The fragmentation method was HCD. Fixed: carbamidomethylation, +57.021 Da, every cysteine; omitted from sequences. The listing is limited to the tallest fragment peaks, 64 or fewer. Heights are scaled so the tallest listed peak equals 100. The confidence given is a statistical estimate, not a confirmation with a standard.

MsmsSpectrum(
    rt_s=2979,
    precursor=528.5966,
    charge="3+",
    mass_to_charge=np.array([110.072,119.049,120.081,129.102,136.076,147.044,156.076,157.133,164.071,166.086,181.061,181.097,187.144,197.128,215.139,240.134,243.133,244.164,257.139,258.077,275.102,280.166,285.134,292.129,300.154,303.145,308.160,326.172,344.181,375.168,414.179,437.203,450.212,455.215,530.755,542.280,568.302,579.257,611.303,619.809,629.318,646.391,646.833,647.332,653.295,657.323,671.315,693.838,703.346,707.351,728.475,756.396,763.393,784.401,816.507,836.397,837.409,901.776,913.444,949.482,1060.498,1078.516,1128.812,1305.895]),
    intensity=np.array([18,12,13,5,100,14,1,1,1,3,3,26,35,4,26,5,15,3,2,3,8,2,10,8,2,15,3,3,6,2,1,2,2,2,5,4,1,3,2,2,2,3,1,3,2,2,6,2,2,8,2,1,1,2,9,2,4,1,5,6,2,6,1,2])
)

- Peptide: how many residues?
  Residue count: 12.

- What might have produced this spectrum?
  YQTLELEKEFHF
Conf.: 0.99
Not ruled out: n/a

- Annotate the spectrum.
  166.086,y1
303.145,y2
450.212,y3
579.257,y4
707.351,y5
836.397,y6
949.482,y7
1078.516,y8
646.833,y10^2+
292.129,b2
285.134,y2-H2O
1060.498,y8-H2O
530.755,y8-H2O^2+
275.102,b2-NH3
375.168,b3-H2O
187.144,TL-CO internal
197.128,TL-H2O internal
215.139,TL internal
243.133,LE internal
326.172,TLE-H2O internal
344.181,TLE internal
414.179,EFH internal
110.072,immonium H
120.081,immonium F
136.076,immonium Y

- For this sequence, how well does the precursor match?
  From the calculated m/z, 528.5962, an error of +0.8 ppm follows.

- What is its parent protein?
  Homeobox protein Hox-B5 (HOXB5, P09067), residues 204 to 215 (not unique: other genes encoding it, 5).

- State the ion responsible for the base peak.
  Ion immonium Y is the peak at m/z 136.076: the immonium ion of tyrosine.